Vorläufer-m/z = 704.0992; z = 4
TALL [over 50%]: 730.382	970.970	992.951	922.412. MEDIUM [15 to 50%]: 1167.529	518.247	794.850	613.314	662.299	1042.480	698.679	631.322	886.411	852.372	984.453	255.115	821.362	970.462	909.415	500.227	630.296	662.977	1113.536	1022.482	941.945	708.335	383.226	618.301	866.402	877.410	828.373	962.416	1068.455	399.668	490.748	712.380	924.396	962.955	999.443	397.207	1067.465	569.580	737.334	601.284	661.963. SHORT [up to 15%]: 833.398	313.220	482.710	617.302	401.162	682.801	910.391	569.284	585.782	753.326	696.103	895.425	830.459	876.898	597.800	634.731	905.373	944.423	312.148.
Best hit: IVSTTEVVPALDDLN[Deamidated]SHVTC[Carbamidomethyl]SVYHR - probable
Molecular formula: C121H193N33O42S
Monoisotopic mass: 2812.3702 Da
Bonds covered: 9 of 24
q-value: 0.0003
Order not fixed by the main ion series: I1-E6, A10-L11, L14-V18, C20-R25
Identified fragments: b4-H2O = 383.226 | b6-H2O = 613.314 | b6 = 631.322 | y17+++ = 662.299 | b7-H2O = 712.380 | b7 = 730.382 | y12++ = 737.334 | y13++ = 794.850 | y6 = 821.362 | y14++ = 852.372 | y7-NH3 = 905.373 | y7 = 922.412 | y16++ = 944.423 | y17++ = 992.951 | y18++ = 1042.480

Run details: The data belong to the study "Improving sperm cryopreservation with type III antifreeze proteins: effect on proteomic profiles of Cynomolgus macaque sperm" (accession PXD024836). Recorded for this sample: organism: Macaca fascicularis; material: sperm. Proteins were digested with trypsin. The instrument in this experiment was timsTOF Pro.